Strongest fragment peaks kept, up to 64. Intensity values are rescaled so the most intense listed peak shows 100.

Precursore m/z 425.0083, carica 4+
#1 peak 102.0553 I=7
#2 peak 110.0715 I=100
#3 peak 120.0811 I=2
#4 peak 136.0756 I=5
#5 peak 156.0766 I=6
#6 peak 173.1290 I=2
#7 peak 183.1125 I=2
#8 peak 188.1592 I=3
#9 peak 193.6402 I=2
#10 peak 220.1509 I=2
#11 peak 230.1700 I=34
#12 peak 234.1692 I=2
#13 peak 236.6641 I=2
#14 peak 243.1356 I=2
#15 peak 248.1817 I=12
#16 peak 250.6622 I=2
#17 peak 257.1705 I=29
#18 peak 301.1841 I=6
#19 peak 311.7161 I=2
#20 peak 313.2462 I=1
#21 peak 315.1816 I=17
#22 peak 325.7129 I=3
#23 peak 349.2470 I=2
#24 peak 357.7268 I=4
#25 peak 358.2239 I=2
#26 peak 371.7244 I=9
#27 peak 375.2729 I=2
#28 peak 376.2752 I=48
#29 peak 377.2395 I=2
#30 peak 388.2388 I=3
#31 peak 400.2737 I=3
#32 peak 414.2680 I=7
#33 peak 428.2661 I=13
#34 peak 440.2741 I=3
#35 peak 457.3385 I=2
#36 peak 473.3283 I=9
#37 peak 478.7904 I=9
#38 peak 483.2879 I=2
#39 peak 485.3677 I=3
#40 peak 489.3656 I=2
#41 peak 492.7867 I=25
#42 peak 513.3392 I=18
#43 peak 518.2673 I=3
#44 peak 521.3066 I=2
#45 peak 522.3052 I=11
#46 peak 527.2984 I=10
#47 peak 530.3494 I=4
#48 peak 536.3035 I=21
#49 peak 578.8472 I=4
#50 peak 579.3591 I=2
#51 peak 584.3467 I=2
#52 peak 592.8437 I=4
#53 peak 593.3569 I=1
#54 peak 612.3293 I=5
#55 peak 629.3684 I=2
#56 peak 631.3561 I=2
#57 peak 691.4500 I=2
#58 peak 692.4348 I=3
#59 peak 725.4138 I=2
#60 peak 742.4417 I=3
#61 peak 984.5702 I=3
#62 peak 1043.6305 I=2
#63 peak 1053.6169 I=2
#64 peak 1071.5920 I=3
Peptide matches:
1. [TMT6plex]-RNELLESLHK[TMT6plex]: 0.99
Mods: a TMT 6/10/11-plex tag on the N-terminus and a TMT 6/10/11-plex tag on K10 | Mass error: +0.2 ppm | Matched intensity: 72% | Bonds covered: 9 of 9 | Protein match: Pregnancy zone protein (LOC506828, F1MJK3) | Taxon: Bos taurus | Residues the ladder does not order: none
Interpreted peaks: imm(E) at 102.06, imm(H) at 110.07, b1(2+) at 193.64, cleaved tag at 230.17, int EL at 243.14, b2(2+) at 250.66, y2(2+) at 257.17, b3(2+) at 315.18, b4(2+) at 371.72, y1 at 376.28, b5(2+) at 428.27, b2-NH3 at 483.29, b6(2+) at 492.79, y2 at 513.34, b7-H2O(2+) at 527.30, b7(2+) at 536.30, b8(2+) at 592.84, b3-NH3 at 612.33, b4-NH3 at 725.41, b4 at 742.44, b6 at 984.57, b7 at 1071.59

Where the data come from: Species sampled: Bos taurus. The sample: material: serum. Enzyme used for proteolysis: trypsin. The spectra were recorded on Q Exactive.